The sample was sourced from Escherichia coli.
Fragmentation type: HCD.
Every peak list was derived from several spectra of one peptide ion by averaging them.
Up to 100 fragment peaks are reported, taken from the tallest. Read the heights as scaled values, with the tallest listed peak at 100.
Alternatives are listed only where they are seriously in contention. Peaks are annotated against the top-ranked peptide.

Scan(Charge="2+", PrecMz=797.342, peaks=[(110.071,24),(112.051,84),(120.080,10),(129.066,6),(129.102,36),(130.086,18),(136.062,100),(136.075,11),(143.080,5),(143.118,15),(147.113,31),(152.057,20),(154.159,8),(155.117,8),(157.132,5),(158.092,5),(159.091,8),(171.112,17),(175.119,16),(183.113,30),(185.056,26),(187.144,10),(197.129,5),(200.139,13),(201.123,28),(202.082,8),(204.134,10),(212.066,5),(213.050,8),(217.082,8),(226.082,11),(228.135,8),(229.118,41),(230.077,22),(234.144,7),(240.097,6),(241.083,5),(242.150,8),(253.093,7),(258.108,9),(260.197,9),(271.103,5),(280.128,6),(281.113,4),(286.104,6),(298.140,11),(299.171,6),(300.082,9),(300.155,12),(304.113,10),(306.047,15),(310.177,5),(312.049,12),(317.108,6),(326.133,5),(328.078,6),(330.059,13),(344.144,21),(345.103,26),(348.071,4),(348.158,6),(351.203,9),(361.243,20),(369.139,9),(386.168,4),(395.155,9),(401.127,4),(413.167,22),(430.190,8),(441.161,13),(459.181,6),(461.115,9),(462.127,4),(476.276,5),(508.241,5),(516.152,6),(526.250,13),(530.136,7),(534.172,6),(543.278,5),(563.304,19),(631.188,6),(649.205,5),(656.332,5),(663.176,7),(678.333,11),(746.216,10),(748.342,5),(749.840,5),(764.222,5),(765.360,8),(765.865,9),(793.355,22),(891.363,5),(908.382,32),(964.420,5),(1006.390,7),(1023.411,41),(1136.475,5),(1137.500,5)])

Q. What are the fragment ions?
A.
| m/z | ion |
|---|---|
| 1023.41 | y9 |
| 229.12 | b2 |
| 129.10 | y1-H2O |
| 908.38 | y8 |
| 147.11 | y1 |
| 201.12 | a2 |
| 345.10 | int(DDN) |
| 793.36 | y7 |
| 344.14 | b3 |
| 361.24 | y3 |
| 563.30 | y5 |
| 130.09 | y1-NH3 |
| 441.16 | b4-NH3 |
| 678.33 | y6 |
| 304.11 | int(SDT) |
| 461.12 | int(DN[Deamidated]DD) |
| 260.20 | y2 |
| 1006.39 | y9-NH3 |
| 286.10 | int(SDT-H2O) |
| 476.28 | y4 |
| 326.13 | b3-H2O |
| 891.36 | y8-NH3 |
| 462.13 | int(DN[Deamidated]DD) iso1 |

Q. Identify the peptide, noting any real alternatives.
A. IDDNIDN[Deamidated]DDSDTIK [0.99]

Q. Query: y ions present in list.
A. y1, y2, y3, y4, y5, y6, y7, y8 and y9.

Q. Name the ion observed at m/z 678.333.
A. That peak, m/z 678.333, is y6: the last 6 residues (DSDTIK), charge 1+.

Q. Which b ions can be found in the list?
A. b2 and b3.